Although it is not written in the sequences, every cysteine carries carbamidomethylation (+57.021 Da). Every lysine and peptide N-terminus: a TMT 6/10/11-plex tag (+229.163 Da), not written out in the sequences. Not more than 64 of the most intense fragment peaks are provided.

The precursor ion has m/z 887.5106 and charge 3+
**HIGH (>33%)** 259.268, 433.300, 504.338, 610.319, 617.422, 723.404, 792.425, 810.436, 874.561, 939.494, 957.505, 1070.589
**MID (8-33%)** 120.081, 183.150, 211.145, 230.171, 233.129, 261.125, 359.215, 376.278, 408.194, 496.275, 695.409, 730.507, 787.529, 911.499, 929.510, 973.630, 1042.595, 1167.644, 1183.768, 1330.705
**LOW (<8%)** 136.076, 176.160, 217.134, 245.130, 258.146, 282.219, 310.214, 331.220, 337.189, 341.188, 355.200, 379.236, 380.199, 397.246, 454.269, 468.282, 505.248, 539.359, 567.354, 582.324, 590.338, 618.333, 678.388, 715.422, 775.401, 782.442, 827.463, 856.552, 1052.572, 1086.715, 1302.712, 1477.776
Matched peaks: y(1) +K 376.28; y(2) +G 433.30; y(3) +A 504.34; y(4) +L 617.42; y(5) +L 730.51; y(6) +G 787.53; y(7) +S 874.56; y(8) +V 973.63; y(9) +L 1086.72; y(10) +P 1183.77; b(1) +E 359.22; b(2) +H 496.28; b(3) +N 610.32; b(4) +I 723.40; b(5) +S 810.44; b(6) +F 957.51; b(7) +I 1070.59; b(8) +P 1167.64; b(9) +Y 1330.71; b(10) +F 1477.78; y(7)-H2O 856.55; b(5)-H2O 792.43; b(6)-H2O 939.49; b(7)-H2O 1052.57; a(1) 331.22; a(2) 468.28; a(3) 582.32; a(4) 695.41; a(5) 782.44; a(6) 929.51; a(7) 1042.60; a(9) 1302.71; internal IP-CO 183.15; internal IP 211.15; internal FP-CO 217.13; internal PY-CO 233.13; internal FP 245.13; internal SGL 258.15; internal PY 261.13; internal PLV 310.21; internal PLVS 397.25; internal PYF 408.19; internal PLVSG 454.27; internal PYFP 505.25; internal PLVSGL 567.35; internal PYFPL 618.33; F immonium 120.08; Y immonium 136.08; whole tag 230.17
Candidate sequences:
1. EHNISFIPYFPLVSGLLAGK - very high
Calculated mass: 2659.5143 Da
Mass error: -1.6 ppm
Matched intensity: 91%
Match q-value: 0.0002
Protein's organism: Bacillus subtilis
Residues the ladder does not order: none

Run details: Material from Bacillus subtilis PY79 was analysed. Sample details: strain: PY79; material: mature spores; extract: high pH reversed-phase peptide fraction; fraction: 8. Protease for the digest: trypsin. These spectra were measured on Orbitrap Fusion.